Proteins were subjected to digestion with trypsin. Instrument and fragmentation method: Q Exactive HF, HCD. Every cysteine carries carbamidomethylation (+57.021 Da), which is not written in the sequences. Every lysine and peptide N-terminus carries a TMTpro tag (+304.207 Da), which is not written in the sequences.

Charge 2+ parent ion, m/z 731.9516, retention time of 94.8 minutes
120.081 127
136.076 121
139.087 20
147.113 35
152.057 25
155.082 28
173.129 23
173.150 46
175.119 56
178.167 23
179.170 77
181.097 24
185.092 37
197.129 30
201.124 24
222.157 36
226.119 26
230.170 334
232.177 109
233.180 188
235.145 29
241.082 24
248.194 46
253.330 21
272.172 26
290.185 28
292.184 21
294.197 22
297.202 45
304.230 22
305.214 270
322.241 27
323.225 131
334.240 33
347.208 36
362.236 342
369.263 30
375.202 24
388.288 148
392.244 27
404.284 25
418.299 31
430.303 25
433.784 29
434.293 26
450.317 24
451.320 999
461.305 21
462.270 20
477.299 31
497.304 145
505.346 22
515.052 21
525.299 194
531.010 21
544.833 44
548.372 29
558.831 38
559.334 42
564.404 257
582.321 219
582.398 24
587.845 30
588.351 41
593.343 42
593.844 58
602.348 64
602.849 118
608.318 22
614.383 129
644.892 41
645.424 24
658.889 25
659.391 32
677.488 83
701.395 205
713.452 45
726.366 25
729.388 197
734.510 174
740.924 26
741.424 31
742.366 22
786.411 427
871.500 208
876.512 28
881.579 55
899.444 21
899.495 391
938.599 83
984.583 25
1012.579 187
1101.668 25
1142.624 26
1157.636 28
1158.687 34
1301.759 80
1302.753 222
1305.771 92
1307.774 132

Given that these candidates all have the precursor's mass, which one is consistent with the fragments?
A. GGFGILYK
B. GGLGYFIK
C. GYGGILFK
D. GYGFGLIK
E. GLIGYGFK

Which one? D, GYGFGLIK.

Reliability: 0.99
Peaks accounted for:
451.320	y1
786.411	b5
899.495	b6
362.236	b1
305.214	cleaved tag
564.404	y2
582.321	b3
871.500	a6
701.395	a4
729.388	b4
525.299	b2
1012.579	b7
734.510	y4
497.304	a2
120.081	imm F
136.076	imm Y
677.488	y3
938.599	y6
881.579	y5
334.240	a1
434.293	y1-17
1101.668	y7
984.583	a7
375.202	internal GFGL